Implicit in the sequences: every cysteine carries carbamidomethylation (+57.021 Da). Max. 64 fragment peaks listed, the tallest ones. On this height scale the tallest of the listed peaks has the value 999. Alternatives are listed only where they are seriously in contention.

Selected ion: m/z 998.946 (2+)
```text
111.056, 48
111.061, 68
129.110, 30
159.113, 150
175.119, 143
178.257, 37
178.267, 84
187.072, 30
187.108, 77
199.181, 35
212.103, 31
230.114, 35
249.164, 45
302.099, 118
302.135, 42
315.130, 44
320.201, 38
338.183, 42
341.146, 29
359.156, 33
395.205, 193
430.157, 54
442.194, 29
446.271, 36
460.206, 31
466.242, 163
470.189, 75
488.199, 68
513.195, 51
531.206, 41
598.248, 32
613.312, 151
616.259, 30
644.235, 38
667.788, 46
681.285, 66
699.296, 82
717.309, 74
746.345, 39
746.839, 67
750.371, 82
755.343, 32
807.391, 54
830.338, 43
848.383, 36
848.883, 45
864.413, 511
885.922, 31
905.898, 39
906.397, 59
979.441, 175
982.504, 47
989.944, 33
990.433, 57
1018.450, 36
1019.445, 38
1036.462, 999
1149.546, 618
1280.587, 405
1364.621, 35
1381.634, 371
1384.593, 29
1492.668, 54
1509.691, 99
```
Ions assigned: a2 = 159.113 | y1 = 175.119 | internal GE = 187.072 | b2 = 187.108 | internal QT-H2O = 212.103 | internal QT = 230.114 | internal DGE = 302.099 | b3 = 302.135 | internal GEQ = 315.130 | y2 = 338.183 | b4-H2O = 341.146 | b4 = 359.156 | y3 = 395.205 | internal DGEQ = 430.157 | a5 = 460.206 | y4 = 466.242 | b5-H2O = 470.189 | b5 = 488.199 | b6-H2O = 598.248 | y5 = 613.312 | b6 = 616.259 | b7-H2O = 699.296 | b7 = 717.309 | y14-H2O^2+ = 746.345 | y14-NH3^2+ = 746.839 | y6 = 750.371 | y7 = 807.391 | b8-H2O = 830.338 | y16^2+ = 848.383 | y16^2+ iso1 = 848.883 | y8 = 864.413 | y17^2+ = 905.898 | y17^2+ iso1 = 906.397 | y9 = 979.441 | p-H2O^2+ = 989.944 | p-NH3^2+ = 990.433 | b10 = 1018.450 | y10-NH3 = 1019.445 | y10 = 1036.462 | y11 = 1149.546 | y12 = 1280.587 | y13-NH3 = 1364.621 | y13 = 1381.634 | b14 = 1384.593 | y14-NH3 = 1492.668 | y14 = 1509.691
Best candidate: SVDGEQTMLGDGGHFAGYR, confident
Modified residues: none
Monoisotopic mass: 1995.8745 Da
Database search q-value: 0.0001
From protein: Malate synthase G (glcB, Q2KE51)
Location: 202-220
Protein's organism: Rhizobium etli
Order taken from the database: S1-V2

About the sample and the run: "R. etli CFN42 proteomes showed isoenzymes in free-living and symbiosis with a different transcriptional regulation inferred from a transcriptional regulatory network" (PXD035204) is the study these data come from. Source organism: Rhizobium etli CFN 42. Recorded for this sample: strain: CFN42; material: free-living cells; setting: free-living culture; time: 6 h growth; medium: minimal medium with ammonium chloride and succinate. Cleaved with trypsin. Mass spectrometer: LTQ. Fragmentation method: HCD.